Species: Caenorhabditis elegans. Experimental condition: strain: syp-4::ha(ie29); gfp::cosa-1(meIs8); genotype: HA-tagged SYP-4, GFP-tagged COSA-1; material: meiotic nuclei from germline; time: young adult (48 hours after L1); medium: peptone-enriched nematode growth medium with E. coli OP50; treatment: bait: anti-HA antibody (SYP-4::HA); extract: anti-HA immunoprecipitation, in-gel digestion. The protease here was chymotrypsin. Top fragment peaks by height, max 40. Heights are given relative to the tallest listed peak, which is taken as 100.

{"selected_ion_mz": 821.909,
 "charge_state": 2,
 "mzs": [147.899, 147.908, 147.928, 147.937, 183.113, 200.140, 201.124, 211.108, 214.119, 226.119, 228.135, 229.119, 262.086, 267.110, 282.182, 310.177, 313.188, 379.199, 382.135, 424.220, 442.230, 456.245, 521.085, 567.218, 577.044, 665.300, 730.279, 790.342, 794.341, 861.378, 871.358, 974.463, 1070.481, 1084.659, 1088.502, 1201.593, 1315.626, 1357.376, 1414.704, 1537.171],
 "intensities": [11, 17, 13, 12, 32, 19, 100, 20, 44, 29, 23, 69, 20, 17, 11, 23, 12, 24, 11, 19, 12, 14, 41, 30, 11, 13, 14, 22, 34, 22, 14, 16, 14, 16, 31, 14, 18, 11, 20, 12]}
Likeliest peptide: EVVNINIANDHEYL [high]
Molecular formula: C72H111N19O25; Theoretical neutral mass: 1641.7999 Da; Matched intensity: 58%; Backbone bonds with an ion: 7 of 13; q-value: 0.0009; Protein match: Phosphatidylinositol transfer protein N-terminal domain-containing protein (CELE_Y54F10AR.1, Q965T2); Position in protein: 143-156; Order not shown by the fragments: E1-V2, N9-L14
Peak assignments: [(200.140, "int NI-CO"), (201.124, "a2+"), (211.108, "b2-H2O+"), (214.119, "int VN"), (228.135, "int NI"), (229.119, "b2+"), (267.110, "int HE"), (310.177, "b3-H2O+"), (313.188, "int VVN"), (382.135, "int DHE"), (424.220, "b4-H2O+"), (442.230, "b4+"), (790.342, "y6+"), (861.378, "y7+"), (974.463, "y8+"), (1070.481, "y9-H2O+"), (1088.502, "y9+"), (1201.593, "y10+"), (1315.626, "y11+"), (1414.704, "y12+")]